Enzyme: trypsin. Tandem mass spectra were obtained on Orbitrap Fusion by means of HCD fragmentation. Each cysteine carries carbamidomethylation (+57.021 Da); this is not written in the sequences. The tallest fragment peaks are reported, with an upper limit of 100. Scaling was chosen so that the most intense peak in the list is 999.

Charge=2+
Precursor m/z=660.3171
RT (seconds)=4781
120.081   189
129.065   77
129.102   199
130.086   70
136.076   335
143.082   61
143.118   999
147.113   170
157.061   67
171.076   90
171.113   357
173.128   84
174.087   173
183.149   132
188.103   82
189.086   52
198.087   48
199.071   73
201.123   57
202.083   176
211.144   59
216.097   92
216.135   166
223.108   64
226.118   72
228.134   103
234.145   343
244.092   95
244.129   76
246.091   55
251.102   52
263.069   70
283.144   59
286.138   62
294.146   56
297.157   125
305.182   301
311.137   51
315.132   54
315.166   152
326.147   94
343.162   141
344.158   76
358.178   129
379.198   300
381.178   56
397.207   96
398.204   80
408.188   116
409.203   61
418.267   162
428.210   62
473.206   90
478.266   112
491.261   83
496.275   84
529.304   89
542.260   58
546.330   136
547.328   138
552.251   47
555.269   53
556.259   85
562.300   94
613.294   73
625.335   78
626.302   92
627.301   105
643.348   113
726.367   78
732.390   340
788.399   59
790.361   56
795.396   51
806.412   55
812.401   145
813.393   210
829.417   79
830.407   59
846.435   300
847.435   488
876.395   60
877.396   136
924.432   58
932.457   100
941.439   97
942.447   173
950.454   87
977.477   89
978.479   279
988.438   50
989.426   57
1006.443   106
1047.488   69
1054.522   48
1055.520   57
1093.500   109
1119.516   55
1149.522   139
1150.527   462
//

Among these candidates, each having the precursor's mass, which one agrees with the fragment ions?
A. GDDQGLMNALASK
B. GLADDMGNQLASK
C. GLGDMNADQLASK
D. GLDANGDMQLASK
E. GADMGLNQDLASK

(C)
Matching the b and y ions to the spectrum gives 4 for A, 7 for B, 12 for C, 8 for D and 6 for E.

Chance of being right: 99%
Peak identities: y1 (147.11) | y2 (234.15) | y3 (305.18) | y4 (418.27) | y5 (546.33) | y7 (732.39) | y8 (846.44) | y9 (977.48) | y11 (1149.52) | b2 (171.11) | b3 (228.13) | b4 (343.16) | y1-H2O (129.10) | y1-NH3 (130.09) | y2-H2O (216.14) | y5-NH3 (529.30) | y6-H2O (643.35) | a2 (143.12) | a4 (315.17) | internal LGD (286.14) | internal ADQ (315.13)